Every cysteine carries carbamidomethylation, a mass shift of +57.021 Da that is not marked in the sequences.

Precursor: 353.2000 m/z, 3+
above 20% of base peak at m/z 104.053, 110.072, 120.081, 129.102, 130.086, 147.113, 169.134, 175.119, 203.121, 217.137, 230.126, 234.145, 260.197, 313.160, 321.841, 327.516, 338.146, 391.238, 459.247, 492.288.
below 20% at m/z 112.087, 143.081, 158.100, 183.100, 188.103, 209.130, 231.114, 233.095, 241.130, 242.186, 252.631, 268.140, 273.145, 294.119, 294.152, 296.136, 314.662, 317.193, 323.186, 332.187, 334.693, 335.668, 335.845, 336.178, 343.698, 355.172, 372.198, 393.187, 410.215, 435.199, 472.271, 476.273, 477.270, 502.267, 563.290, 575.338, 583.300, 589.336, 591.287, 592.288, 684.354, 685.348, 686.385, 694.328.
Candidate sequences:
- NTRPPTMIK [very strong, 99%]
Modified residues: none
Chemical formula: C45H80N14O13S
Calculated monoisotopic mass: 1056.5750 Da
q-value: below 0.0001
Organism: Chlamydomonas reinhardtii
Measured neutral mass: 1056.578 Da
Fragment ions:
y1+	147.113
y2+	260.197
y3+	391.238
y4+	492.288
y5+	589.336
y6+	686.385
y6++	343.698
y8++	472.271
b3+	372.198
y1-H2O+	129.102
y1-NH3+	130.086
y2-H2O+	242.186
y6-H2O++	334.693
b3-NH3+	355.172
a2+	188.103
imm. M	104.053
imm. R-NH3	112.087

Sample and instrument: Origin (species): Chlamydomonas reinhardtii. enzyme=trypsin. Peptides were fragmented with HCD and the spectra were recorded on Q Exactive HF.